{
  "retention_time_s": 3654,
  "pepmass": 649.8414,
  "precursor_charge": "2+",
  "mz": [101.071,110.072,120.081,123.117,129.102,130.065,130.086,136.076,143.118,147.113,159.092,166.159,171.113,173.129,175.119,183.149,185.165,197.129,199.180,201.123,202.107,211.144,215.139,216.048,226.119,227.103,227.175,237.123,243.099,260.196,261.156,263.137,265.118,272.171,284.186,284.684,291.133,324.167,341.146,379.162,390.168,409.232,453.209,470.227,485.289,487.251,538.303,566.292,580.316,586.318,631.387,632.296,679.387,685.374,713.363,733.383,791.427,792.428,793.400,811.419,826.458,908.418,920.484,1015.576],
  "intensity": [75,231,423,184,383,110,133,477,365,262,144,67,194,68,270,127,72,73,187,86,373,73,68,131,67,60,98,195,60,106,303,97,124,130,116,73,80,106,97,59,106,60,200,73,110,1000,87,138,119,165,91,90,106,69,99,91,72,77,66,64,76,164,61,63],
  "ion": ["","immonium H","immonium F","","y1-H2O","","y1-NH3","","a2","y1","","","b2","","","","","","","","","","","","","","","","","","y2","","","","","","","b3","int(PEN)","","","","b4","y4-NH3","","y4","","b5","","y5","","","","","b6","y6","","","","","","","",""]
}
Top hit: GIH(+15.99)ELFVPENK
Posterior probability: 90%
Runners-up: -
Elemental formula: C59H91N15O18; Calculated monoisotopic mass: 1297.6667 Da; Precursor error: +1.2 ppm; Bond coverage: 8 of 10; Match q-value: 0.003; Observed mass: 1297.668 Da; Order not fixed by the main ion series: G1-I2, P8-E9

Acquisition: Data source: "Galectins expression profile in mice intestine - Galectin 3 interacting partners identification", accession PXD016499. Sample species: Mus musculus. Sample details: strain: C57BL/6; material: jejunum enterocytes. Cleavage enzyme: trypsin. Fragmentation was carried out by HCD.